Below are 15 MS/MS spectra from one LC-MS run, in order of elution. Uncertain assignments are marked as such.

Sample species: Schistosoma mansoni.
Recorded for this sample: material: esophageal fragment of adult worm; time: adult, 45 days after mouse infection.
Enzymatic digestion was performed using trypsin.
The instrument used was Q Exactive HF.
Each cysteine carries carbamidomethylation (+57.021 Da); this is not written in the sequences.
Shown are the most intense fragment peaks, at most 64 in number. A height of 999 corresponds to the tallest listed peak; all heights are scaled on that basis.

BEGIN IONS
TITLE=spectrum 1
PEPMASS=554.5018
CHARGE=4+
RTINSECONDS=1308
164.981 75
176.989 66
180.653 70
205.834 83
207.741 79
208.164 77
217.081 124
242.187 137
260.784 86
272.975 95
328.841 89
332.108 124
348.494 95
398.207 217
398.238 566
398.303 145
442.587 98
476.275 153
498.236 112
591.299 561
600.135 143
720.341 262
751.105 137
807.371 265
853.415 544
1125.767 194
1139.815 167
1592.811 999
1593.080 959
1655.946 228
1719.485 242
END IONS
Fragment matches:
b2	242.187
y4	476.275
y5	591.299
y6	720.341
y7	807.371
First choice: LKNDEM[Oxidation]TKTDSESEDESLK [90%]
Theoretical neutral mass: 2213.9846 Da

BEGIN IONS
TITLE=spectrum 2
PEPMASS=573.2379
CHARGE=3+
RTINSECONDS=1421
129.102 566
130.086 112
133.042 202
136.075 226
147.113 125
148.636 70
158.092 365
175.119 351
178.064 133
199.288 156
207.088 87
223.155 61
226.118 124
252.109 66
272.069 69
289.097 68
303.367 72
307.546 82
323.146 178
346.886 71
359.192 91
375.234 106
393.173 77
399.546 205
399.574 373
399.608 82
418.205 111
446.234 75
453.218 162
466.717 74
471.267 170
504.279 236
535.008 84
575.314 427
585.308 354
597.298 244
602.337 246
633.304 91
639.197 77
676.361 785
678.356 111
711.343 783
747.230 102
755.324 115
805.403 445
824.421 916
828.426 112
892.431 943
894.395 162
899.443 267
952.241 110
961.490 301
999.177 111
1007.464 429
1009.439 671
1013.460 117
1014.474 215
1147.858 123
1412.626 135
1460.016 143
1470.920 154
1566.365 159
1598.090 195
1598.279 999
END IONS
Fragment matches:
y1-H2O	129.102
y1-NH3	130.086
a1	133.042
Y immonium	136.075
y1	147.113
b2-NH3	272.069
b2	289.097
y3	359.192
y5	678.356
y8	1013.460
First choice: CQQCQDGYYRPDK [90%]
Theoretical neutral mass: 1716.6984 Da
Probably co-isolated: SRLNNKDSETAESIR (3+), giving y1 175.119, y3 375.234, b4 471.267, y4 504.279, y5 575.314, b5 585.308, y6 676.361, y7 805.403, b7 828.426, y8 892.431, y9 1007.464

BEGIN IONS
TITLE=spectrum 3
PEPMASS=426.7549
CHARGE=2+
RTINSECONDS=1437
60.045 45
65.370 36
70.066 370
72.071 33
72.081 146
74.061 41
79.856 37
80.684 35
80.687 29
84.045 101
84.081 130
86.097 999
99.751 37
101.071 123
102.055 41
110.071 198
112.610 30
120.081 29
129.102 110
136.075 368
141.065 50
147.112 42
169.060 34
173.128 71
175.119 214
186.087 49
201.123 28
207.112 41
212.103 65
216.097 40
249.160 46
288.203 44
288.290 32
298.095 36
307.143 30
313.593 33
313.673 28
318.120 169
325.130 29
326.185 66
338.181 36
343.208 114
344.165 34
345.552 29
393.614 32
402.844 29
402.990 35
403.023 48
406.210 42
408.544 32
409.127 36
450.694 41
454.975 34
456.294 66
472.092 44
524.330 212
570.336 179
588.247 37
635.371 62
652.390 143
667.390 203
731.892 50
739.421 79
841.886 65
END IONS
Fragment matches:
S immonium	60.045
V immonium	72.081
Q-NH3 immonium	84.045
L/I immonium	86.097
Q immonium	101.071
H immonium	110.071
a2	173.128
y1	175.119
b2	201.123
y2	288.203
y4	524.330
y5	652.390
y6	739.421
First choice: LSQVHIR [98%]
Theoretical neutral mass: 851.4977 Da
Probably co-isolated: ANPNLPAR (2+), giving b2 186.087, y3 343.208, y4 456.294, y5 570.336, y6 667.390

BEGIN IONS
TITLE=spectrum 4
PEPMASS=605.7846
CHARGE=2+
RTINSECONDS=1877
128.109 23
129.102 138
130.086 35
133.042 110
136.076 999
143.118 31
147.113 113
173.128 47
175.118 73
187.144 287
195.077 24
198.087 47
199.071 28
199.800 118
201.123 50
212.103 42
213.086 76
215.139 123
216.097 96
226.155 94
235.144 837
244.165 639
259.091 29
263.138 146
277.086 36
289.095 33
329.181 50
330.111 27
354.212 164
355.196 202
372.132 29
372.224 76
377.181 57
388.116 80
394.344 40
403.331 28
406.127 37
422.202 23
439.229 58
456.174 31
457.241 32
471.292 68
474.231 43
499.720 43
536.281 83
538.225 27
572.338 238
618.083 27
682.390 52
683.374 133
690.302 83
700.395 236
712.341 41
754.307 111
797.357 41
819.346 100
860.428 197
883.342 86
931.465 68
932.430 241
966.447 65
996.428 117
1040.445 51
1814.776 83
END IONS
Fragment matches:
y1	175.118
a2	187.144
b2	215.139
y4-CH4SO	474.231
y4	538.225
y6-CH4SO	690.302
y6	754.307
y7-CH4SO	819.346
y7	883.342
y8-CH4SO	932.430
y8	996.428
First choice: TILETDSEM[Oxidation]R [90%]
Theoretical neutral mass: 1209.5547 Da

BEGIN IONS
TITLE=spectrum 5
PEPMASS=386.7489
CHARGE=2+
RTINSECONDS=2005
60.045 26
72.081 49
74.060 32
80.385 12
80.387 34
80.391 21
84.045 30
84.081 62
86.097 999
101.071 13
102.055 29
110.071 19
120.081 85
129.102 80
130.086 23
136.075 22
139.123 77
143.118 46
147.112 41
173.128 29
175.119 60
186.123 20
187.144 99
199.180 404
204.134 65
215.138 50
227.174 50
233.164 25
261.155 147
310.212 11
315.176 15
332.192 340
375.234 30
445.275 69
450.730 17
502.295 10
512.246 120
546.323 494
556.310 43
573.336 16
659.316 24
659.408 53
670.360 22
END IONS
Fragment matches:
T immonium	74.060
K-NH3 immonium	84.081
L/I immonium	86.097
y1-H2O	129.102
y1-NH3	130.086
y1	147.112
y2-H2O	186.123
internal IT-CO	187.144
a2	199.180
y2	204.134
internal IT	215.138
b2	227.174
y3	261.155
b3-H2O	310.212
y4	332.192
y5	445.275
y6	546.323
y7	659.408
First choice: LITIAGGK [99%]
Theoretical neutral mass: 771.4854 Da

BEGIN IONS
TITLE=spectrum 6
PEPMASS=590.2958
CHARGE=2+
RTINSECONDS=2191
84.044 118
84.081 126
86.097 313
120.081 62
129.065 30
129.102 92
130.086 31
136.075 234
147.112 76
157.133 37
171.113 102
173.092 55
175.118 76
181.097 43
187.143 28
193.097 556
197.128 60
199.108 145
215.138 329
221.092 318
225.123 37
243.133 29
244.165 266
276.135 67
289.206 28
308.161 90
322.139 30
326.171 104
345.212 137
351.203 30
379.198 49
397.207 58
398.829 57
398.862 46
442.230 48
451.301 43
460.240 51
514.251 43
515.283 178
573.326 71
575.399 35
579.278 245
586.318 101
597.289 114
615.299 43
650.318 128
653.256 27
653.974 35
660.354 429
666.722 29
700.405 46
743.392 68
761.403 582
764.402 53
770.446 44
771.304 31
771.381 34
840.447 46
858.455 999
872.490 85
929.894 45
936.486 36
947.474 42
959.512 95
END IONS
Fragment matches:
K-NH3 immonium	84.081
L/I immonium	86.097
y1-H2O	129.102
y1-NH3	130.086
Y immonium	136.075
y1	147.112
internal TP-CO	171.113
internal TP-H2O	181.097
a2	193.097
internal TP	199.108
b2	221.092
y2	244.165
b3	322.139
y3	345.212
y4-H2O	442.230
y4	460.240
internal PTSLD	514.251
y5	573.326
internal PTSLDT	615.299
y6	660.354
y7-H2O	743.392
y7	761.403
y8-H2O	840.447
y8	858.455
First choice: GYTPTSLDTPK [99%]
Theoretical neutral mass: 1178.5819 Da

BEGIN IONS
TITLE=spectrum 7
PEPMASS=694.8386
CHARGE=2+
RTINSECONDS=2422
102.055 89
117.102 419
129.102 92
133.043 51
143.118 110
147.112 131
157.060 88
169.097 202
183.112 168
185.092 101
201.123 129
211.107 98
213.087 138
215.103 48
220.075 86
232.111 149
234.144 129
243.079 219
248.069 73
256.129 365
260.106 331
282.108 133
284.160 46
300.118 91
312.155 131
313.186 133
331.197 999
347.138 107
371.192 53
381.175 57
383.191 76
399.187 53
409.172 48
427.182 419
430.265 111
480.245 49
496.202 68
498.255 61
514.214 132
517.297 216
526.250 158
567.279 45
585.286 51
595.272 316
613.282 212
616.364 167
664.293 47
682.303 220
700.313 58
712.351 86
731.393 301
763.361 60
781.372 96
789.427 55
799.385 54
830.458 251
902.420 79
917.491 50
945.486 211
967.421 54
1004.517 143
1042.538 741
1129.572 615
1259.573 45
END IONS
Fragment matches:
y1-H2O	129.102
C(cam) immonium	133.043
y1	147.112
internal SP	185.092
internal PD	213.087
internal DV	215.103
internal CS-CO	220.075
a2	232.111
y2	234.144
internal CS	248.069
b2	260.106
internal SPD-H2O	282.108
internal SVP	284.160
internal SPD	300.118
internal PDV	312.155
y3-H2O	313.186
y3	331.197
b3	347.138
internal SVPS	371.192
internal SPDV	399.187
internal PDVD	427.182
y4	430.265
y5	517.297
internal PDVDV	526.250
internal PDVDVS	613.282
y6	616.364
y7	731.393
y8	830.458
y9	945.486
y10	1042.538
y11	1129.572
First choice: VCSPDVDVSVPSK [99%]
Theoretical neutral mass: 1387.6653 Da

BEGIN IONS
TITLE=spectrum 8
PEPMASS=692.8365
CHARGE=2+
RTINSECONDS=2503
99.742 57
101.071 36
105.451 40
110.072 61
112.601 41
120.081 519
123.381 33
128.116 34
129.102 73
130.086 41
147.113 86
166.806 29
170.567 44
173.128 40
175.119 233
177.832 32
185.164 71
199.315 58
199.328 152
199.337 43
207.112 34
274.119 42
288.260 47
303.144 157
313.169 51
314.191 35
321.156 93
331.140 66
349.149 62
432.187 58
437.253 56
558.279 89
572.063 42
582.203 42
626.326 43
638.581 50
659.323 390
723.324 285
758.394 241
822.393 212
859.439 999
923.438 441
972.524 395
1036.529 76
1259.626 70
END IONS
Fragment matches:
H immonium	110.072
F immonium	120.081
y1	175.119
a4	321.156
b4-H2O	331.140
b4	349.149
y4-CH4SO	558.279
y5-CH4SO	659.323
y5	723.324
y6-CH4SO	758.394
y6	822.393
y7-CH4SO	859.439
y7	923.438
y8-CH4SO	972.524
y8	1036.529
First choice: GGSFLTVTYM[Oxidation]HR [90%]
Theoretical neutral mass: 1383.6605 Da

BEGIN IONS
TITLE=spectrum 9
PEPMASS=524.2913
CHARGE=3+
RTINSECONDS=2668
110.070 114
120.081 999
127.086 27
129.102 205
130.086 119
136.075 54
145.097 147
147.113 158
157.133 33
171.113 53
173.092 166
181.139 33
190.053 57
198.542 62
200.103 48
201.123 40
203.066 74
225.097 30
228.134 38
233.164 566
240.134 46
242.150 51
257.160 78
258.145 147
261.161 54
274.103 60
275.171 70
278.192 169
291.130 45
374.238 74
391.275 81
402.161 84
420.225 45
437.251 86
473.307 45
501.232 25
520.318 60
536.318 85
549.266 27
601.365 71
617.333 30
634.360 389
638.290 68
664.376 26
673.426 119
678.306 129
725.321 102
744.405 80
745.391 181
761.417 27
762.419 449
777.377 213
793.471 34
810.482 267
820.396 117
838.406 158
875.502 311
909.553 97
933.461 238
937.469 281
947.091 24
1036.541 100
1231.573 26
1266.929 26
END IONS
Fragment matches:
H immonium	110.070
F immonium	120.081
y1-H2O	129.102
y1-NH3	130.086
y1	147.113
a2	233.164
y2-H2O	257.160
y2-NH3	258.145
b2	261.161
internal SDA	274.103
y2	275.171
y3	374.238
internal SDAQ	402.161
internal VHSL	437.251
y4	473.307
y6	673.426
y7	810.482
y8	909.553
First choice: FISDAQVHSLVVQK [99%]
Theoretical neutral mass: 1569.8515 Da

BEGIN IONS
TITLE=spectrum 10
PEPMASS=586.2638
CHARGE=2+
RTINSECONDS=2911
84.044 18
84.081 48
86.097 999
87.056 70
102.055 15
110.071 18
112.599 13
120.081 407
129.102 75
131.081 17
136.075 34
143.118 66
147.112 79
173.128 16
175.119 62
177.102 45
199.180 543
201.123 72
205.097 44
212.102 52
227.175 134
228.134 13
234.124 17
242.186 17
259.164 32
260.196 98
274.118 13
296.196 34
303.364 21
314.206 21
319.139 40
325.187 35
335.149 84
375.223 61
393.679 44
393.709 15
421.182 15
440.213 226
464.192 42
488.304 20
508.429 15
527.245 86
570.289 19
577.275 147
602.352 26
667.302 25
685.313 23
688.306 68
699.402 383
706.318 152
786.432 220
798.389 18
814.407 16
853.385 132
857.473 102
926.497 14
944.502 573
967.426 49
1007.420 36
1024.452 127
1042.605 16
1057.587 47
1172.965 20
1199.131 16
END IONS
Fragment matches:
E-H2O immonium	84.044
L/I immonium	86.097
N immonium	87.056
E immonium	102.055
F immonium	120.081
y1	175.119
a2	177.102
b2	205.097
b3	319.139
y2	335.149
y3	464.192
y4	577.275
y5-H2O	688.306
y5	706.318
y6	853.385
y7	967.426
y8-NH3	1007.420
y8	1024.452
First choice: FGNFELECR [99%]
Theoretical neutral mass: 1170.5128 Da
Probably co-isolated: LLSASPNLDLK (2+), giving y1 147.112, b2 227.175, y2 260.196, b3 314.206, y3 375.223, y4 488.304, y5 602.352, y6 699.402, y7 786.432, y8 857.473, y9 944.502, y10 1057.587

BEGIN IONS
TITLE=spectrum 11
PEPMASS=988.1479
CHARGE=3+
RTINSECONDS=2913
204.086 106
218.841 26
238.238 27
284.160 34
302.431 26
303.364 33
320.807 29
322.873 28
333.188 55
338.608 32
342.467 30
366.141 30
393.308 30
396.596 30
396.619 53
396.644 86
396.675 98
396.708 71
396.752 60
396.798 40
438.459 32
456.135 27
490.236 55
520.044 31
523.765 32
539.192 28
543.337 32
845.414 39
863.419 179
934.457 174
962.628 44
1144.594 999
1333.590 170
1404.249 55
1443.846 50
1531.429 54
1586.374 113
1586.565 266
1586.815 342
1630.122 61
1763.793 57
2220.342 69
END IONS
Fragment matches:
internal PVS	284.160
y3	333.188
b5	490.236
y9-H2O	845.414
y9	863.419
y10	934.457
y12	1144.594
b12	1333.590
First choice: AASM[Oxidation]LDKVEENEPVSTTPLAGTTGVDASR [60%]

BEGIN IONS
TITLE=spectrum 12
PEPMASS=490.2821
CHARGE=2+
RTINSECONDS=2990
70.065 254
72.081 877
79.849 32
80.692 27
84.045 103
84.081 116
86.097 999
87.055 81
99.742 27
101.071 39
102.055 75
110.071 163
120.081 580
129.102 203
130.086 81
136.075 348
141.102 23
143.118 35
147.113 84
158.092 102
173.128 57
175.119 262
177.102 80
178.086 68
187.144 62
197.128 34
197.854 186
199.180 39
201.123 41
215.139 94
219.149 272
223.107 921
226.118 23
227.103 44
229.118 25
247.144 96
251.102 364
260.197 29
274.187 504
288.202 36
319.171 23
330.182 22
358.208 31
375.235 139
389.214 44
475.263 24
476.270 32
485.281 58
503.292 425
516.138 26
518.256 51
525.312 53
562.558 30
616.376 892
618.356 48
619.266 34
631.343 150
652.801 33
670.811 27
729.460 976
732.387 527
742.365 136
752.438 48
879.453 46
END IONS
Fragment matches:
Q-NH3 immonium	84.045
L/I immonium	86.097
Q immonium	101.071
Y immonium	136.075
y1-NH3	158.092
internal SL-CO	173.128
y1	175.119
internal SL	201.123
a2	223.107
b2	251.102
y2	288.202
y3-NH3	358.208
y3	375.235
y4-H2O	485.281
y4	503.292
y5	616.376
y6	729.460
First choice: SYLLQSLR [99%]
Theoretical neutral mass: 978.5498 Da
Probably co-isolated: VFTLEDVR (2+), giving b2 247.144, y2 274.187, y3 389.214, y4 518.256, y5 631.343, y6 732.387, y7 879.453

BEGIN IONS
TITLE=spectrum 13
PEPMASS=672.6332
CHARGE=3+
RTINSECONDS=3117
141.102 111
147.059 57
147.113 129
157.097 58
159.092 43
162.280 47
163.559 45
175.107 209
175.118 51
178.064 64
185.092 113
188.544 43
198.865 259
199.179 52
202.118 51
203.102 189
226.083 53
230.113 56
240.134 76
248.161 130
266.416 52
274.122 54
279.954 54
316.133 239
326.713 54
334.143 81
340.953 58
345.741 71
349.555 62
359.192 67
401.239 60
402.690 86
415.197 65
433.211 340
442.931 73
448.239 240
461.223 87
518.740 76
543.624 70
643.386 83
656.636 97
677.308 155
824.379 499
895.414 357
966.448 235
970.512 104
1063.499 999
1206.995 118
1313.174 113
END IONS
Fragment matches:
y1	147.113
a2	175.107
b2-H2O	185.092
b2	203.102
internal PAA	240.134
y2	248.161
internal IC	274.122
b3-H2O	316.133
b3	334.143
y3-H2O	359.192
b4-H2O	415.197
b4	433.211
y4	448.239
y6	677.308
y7	824.379
y8	895.414
y9	966.448
y10	1063.499
First choice: TTMVICCSPAAFNDAETK [99%]
Theoretical neutral mass: 2014.8798 Da

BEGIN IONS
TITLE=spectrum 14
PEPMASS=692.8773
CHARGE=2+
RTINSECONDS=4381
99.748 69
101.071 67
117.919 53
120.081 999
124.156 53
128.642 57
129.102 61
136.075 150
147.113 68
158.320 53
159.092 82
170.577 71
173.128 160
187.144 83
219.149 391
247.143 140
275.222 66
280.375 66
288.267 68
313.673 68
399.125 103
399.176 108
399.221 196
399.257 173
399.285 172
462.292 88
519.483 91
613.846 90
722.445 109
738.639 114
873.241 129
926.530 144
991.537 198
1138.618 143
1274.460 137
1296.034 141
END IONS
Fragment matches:
F immonium	120.081
y1-H2O	129.102
y1	147.113
a2	219.149
b2	247.143
y4	462.292
y6	722.445
y9	991.537
y10	1138.618
First choice: VFFGPDFITITK [90%]
Theoretical neutral mass: 1383.7438 Da

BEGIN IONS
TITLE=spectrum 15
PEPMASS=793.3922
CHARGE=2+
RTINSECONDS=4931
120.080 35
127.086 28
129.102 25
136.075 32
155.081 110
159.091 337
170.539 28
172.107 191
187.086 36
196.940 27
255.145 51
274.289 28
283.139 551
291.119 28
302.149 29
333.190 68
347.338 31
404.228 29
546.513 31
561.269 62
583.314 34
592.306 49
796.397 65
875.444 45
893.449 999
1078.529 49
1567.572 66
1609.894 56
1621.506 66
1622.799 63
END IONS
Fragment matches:
F immonium	120.080
internal PG-CO	127.086
y1-H2O	129.102
internal PG	155.081
W immonium	159.091
internal PGQ	283.139
internal PGF	302.149
y2	333.190
y3	404.228
internal PGFSTA	561.269
y5	592.306
y7	796.397
y8-H2O	875.444
y8	893.449
y10	1078.529
First choice: [Gln->pyro-Glu]-QLWPGQPGFSTAWK [90%]
Theoretical neutral mass: 1584.7725 Da